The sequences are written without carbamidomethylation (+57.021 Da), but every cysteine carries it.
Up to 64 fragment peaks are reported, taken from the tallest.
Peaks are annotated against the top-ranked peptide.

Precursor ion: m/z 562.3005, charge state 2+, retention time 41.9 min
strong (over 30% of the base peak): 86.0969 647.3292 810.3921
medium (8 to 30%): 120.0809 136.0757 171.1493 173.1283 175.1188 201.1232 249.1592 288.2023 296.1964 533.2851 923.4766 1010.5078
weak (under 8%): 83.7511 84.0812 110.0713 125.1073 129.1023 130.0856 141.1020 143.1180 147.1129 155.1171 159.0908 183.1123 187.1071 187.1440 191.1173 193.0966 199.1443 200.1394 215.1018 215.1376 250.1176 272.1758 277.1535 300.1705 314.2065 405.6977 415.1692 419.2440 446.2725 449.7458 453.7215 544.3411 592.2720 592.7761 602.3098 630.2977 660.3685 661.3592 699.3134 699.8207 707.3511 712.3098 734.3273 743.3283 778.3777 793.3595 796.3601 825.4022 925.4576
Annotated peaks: 175.1188: y(1); 288.2023: y(2); 419.2440: y(3); 533.2851: y(4); 647.3292: y(5); 810.3921: y(6); 405.6977: y(6)++; 923.4766: y(7); 1010.5078: y(8); 201.1232: b(2); 314.2065: b(3); 630.2977: y(5)-NH3; 793.3595: y(6)-NH3; 183.1123: b(2)-H2O; 296.1964: b(3)-H2O; 173.1283: a(2); 249.1592: LY-CO internal; 277.1535: LY internal; 86.0969: imm(L/I); 136.0757: imm(Y)
Peptide matches:
1) LSLYNNMLR (0.99)
Modifications: none | Calculated monoisotopic mass: 1122.5856 Da | Precursor mass error: +0.8 ppm | Explained intensity: 69% | Source protein: Uncharacterized protein (PSYICH_LOCUS6132, A0A9P0CKI1) | Taxon: Psylliodes chrysocephalus | Precursor neutral mass: 1122.586 Da

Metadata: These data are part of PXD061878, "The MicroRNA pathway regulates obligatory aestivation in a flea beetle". Sample origin: Psylliodes chrysocephalus. Sample conditions: material: whole body, adult females (pool of 4). The proteins underwent trypsin digestion. Acquisition: HCD on Q Exactive.